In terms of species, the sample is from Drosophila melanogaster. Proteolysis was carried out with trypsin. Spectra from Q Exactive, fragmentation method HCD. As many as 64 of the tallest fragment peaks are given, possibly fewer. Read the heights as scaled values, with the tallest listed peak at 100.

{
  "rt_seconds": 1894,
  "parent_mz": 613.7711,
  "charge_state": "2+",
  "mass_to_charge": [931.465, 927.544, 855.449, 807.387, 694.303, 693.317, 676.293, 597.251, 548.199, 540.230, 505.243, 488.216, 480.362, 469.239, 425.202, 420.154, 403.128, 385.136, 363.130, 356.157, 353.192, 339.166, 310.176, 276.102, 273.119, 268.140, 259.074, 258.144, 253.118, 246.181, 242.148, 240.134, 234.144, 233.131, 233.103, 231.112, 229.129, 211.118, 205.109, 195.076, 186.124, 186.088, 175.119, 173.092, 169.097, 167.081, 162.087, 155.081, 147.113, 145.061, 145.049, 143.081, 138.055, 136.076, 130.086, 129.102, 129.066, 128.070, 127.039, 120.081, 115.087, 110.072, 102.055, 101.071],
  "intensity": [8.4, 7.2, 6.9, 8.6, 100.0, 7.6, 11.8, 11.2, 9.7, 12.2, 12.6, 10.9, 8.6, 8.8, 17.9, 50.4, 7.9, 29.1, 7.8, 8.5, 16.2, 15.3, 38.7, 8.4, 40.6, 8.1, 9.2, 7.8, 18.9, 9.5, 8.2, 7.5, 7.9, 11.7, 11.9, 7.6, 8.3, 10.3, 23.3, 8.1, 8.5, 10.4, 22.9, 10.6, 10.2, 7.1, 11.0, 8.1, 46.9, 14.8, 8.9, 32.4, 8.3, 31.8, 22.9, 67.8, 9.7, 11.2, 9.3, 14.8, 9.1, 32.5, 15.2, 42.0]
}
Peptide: SGQM[Oxidation]IPGN[Deamidated]DYK (near certain, 99%)
Modifications: oxidation on M4 and deamidation on N8
Precursor mass error: -0.7 ppm
Explained intensity: 53%
Cleavages seen: 9 of 10
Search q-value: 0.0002
Measured neutral mass: 1225.528 Da
Order not fixed by the main ion series: S1-G2
Peak assignments: 101.071 immonium Q; 129.102 y1-H2O+; 130.086 y1-NH3+; 136.076 immonium Y; 145.061 b2+; 147.113 y1+; 273.119 b3+; 310.176 y2+; 356.157 b4-CH4SO+; 385.136 int PGN[Deamidated]D; 403.128 b4-NH3+; 420.154 b4+; 425.202 y3+; 469.239 b5-CH4SO+; 540.230 y4+; 548.199 int PGN[Deamidated]DY; 597.251 y5+; 676.293 y6-H2O+; 694.303 y6+; 807.387 y7+